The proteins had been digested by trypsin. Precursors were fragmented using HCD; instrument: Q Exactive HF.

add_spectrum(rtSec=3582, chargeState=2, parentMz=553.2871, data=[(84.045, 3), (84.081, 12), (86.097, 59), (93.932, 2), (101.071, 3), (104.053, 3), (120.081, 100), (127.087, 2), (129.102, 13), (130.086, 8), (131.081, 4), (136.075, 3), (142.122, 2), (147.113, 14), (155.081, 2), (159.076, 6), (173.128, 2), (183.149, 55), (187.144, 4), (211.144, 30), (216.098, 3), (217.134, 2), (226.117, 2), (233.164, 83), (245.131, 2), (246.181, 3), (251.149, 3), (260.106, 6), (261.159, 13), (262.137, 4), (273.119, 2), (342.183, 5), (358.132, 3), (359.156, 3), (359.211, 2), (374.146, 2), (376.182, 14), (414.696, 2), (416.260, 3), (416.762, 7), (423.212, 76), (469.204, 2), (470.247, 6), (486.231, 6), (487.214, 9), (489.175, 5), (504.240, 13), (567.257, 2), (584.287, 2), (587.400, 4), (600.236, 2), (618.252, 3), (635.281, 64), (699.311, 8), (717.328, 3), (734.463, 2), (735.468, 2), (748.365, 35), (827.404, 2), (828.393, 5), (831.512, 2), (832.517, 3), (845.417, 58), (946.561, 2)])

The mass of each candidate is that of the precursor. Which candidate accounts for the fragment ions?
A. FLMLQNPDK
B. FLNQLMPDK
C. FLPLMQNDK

Choice C, FLPLMQNDK.

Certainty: 99%
Labelled peaks:
* 120.081 = imm(F)
* 233.164 = a2
* 423.212 = y7++
* 635.281 = y5
* 86.097 = imm(L/I)
* 845.417 = y7
* 183.149 = internal-LP-CO
* 748.365 = y6
* 211.144 = internal-LP
* 147.113 = y1
* 376.182 = y3
* 261.159 = b2
* 129.102 = y1-H2O
* 504.240 = y4
* 84.081 = imm(K-NH3)
* 487.214 = y4-NH3
* 130.086 = y1-NH3
* 699.311 = internal-PLMQND
* 260.106 = internal-MQ
* 486.231 = y4-H2O
* 342.183 = internal-PLM
* 828.393 = y7-NH3
* 489.175 = internal-MQND
* 262.137 = y2
* 104.053 = imm(M)
* 84.045 = imm(Q-NH3)
* 618.252 = y5-NH3
* 359.156 = y3-NH3
* 101.071 = imm(Q)
* 584.287 = internal-PLMQN
* 827.404 = b7-NH3
* 374.146 = internal-MQN
* 414.696 = y7-NH3++
* 245.131 = internal-LM